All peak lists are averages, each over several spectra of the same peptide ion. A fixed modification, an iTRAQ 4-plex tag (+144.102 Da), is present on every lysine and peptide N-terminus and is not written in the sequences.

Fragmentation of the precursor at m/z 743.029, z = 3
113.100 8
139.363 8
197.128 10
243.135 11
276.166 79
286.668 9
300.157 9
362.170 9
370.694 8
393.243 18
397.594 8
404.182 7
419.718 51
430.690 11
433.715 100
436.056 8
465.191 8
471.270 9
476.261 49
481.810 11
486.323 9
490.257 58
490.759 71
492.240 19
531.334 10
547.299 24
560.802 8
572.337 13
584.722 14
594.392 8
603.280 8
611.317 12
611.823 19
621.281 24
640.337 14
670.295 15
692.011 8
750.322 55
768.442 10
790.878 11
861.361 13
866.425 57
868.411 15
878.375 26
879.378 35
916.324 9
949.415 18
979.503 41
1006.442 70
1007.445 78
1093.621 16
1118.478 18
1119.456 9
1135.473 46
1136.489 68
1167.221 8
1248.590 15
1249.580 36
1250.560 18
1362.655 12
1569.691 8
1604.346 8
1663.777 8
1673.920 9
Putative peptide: RTST[Phospho]PVILEGAQEETDTR (0.50); alternatively RTS[Phospho]TPVILEGAQEETDTR (0.30); alternatively RT[Phospho]STPVILEGAQEETDTR (0.15)
From protein: Biorientation of chromosomes in cell division protein 1-like 1 (Bod1l, E9Q6J5)
Position in protein: 654-671
Organism: Mus musculus
Matched peaks, taking the likeliest candidate:
197.128,internal-PV
243.135,internal-LE
276.166,y2
286.668,b4-H3PO4++
300.157,internal-LEG
430.690,y7-H2O++
433.715,b6++
471.270,b3-H2O
490.257,b7++
490.759,b7++ isotope
492.240,y4
572.337,b4-H3PO4
603.280,y5-H2O
611.317,b9++
621.281,y5
670.295,b4
750.322,y6
768.442,b6-H3PO4
861.361,y7-NH3
866.425,b6
868.411,b14++
878.375,y7
949.415,y8
979.503,b7
1006.442,y9
1007.445,y9 isotope
1135.473,y10
1248.590,y11

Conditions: Sample organism: Mus musculus. The method of fragmentation was HCD.